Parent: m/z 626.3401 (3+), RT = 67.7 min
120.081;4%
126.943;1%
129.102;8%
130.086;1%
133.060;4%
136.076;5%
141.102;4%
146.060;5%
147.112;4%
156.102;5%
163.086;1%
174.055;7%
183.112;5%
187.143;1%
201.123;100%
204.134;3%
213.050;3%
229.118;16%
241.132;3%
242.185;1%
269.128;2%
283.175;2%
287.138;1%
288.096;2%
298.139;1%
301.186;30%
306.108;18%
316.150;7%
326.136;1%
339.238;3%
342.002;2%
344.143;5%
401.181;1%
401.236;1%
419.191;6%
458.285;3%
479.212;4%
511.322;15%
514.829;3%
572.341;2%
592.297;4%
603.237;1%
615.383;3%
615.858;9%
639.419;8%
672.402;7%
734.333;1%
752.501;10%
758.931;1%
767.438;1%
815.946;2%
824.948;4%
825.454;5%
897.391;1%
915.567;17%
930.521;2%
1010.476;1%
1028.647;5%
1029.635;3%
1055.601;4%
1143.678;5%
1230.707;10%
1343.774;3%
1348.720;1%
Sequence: DIDW[+3.9949]LSDIYLKPLPGK - high, 90%
Modifications: oxidation to kynurenine on W4
Formula: C88H137N19O26
Theoretical neutral mass: 1875.9982 Da
Mass error: +0.1 ppm
Share of listed intensity explained: 80%
Bonds covered: 13 of 15
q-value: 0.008
Neutral mass: 1875.998 Da
Stretches of unproven order: D1-I2, P12-L13
Explained peaks: y1-H2O at 129.102, y1-NH3 at 130.086, immonium Y at 136.076, y1 at 147.112, a2 at 201.123, y2 at 204.134, b2 at 229.118, internal LK at 242.185, y3-H2O at 283.175, y3 at 301.186, internal DW[+3.9949] at 306.108, a3 at 316.150, b3-H2O at 326.136, internal LKP at 339.238, b3 at 344.143, internal IDW[+3.9949] at 419.191, y8++ at 458.285, internal SDIY at 479.212, y5 at 511.322, y9++ at 514.829, y10++ at 572.341, y11++ at 615.858, y6 at 639.419, y12++ at 672.402, b6 at 734.333, y7 at 752.501, y13-NH3++ at 758.931, y13++ at 767.438, y14-H2O++ at 815.946, y14++ at 824.948, y14++ isotope at 825.454, y8 at 915.567, y9 at 1028.647, y10 at 1143.678, y11 at 1230.707

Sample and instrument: The protease here was trypsin. Precursors were fragmented using HCD.